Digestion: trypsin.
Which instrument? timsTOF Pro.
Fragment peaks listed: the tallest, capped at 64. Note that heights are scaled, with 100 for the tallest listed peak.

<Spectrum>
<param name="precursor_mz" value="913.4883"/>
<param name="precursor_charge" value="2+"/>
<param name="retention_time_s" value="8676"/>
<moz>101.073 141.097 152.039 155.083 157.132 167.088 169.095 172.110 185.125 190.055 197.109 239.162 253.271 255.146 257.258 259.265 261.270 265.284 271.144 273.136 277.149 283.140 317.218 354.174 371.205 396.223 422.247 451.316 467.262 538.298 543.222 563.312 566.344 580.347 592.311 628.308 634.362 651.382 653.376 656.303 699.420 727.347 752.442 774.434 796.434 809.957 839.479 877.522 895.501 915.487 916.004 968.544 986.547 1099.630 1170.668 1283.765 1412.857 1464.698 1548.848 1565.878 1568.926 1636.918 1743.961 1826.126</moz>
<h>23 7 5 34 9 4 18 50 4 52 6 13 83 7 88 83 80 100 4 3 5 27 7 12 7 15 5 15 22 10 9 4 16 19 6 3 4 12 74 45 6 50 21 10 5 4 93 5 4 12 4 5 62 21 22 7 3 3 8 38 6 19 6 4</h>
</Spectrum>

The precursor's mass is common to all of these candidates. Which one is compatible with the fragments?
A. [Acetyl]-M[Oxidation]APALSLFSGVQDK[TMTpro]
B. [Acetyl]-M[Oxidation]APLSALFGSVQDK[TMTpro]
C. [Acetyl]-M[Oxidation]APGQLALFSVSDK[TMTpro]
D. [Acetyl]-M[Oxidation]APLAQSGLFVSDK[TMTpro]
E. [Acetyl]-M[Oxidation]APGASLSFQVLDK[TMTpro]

[Acetyl]-M[Oxidation]APGQLALFSVSDK[TMTpro], choice C. Matched b and y ions per candidate: 5 for A, 5 for B, 15 for C, 7 for D and 5 for E.

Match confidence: very high
Marked peaks: [(155.08, "internal PG"), (169.10, "internal AP"), (190.06, "b1"), (283.14, "internal PGQ"), (354.17, "internal APGQ"), (396.22, "internal PGQL"), (451.32, "y1"), (467.26, "internal PGQLA"), (543.22, "b5"), (566.34, "y2"), (580.35, "internal PGQLAL"), (592.31, "b6-CH4SO"), (628.31, "a6"), (653.38, "y3"), (656.30, "b6"), (727.35, "b7"), (752.44, "y4"), (774.43, "y12-H2O++"), (809.96, "y13-H2O++"), (839.48, "y5"), (968.54, "y6-H2O"), (986.55, "y6"), (1099.63, "y7"), (1170.67, "y8"), (1283.77, "y9"), (1548.85, "y12-NH3"), (1565.88, "y12"), (1636.92, "y13")]